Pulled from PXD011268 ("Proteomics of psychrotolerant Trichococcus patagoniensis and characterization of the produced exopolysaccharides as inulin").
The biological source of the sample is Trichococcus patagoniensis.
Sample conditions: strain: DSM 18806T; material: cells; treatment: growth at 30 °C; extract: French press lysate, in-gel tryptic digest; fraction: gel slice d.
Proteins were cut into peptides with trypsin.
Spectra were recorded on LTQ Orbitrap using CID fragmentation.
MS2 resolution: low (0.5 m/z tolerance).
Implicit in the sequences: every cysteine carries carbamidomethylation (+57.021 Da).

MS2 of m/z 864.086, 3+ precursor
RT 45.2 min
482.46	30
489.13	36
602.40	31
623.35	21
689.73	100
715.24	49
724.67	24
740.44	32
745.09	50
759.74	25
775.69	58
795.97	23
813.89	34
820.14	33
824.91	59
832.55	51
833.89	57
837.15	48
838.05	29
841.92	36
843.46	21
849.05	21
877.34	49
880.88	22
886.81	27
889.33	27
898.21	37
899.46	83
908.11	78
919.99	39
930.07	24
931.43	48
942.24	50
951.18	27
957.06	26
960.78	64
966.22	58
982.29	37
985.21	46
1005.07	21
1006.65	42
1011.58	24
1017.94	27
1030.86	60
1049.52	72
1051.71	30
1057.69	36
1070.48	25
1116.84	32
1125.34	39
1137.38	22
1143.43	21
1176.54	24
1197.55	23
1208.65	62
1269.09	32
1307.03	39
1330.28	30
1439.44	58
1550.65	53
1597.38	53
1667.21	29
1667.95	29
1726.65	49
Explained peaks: y16++ (877.34) | y19++ (1057.69) | b7 (837.15) | b8 (966.22) | b16++ (908.11) | b20++ (1116.84) | b22++ (1208.65) | b17++ or y17++ (951.18) | b21-H2O++ or b21-NH3++ (1143.43) | b7 iso1 (838.05)
Best match: M[Oxidation]TNITIFEPETSSSLFSSQDALR [very likely]
Elemental formula: C111H176N28O41S; Calculated monoisotopic mass: 2589.2268 Da; Intensity explained: 17%; Protein: Arsenical resistance operon trans-acting repressor ArsD (C8U37_103139, A0A2T5IPJ7); Organism: Trichococcus patagoniensis; Residues whose order the peaks leave open: M1-I4, T5-F7, P9-F16, S17-D20, A21-L22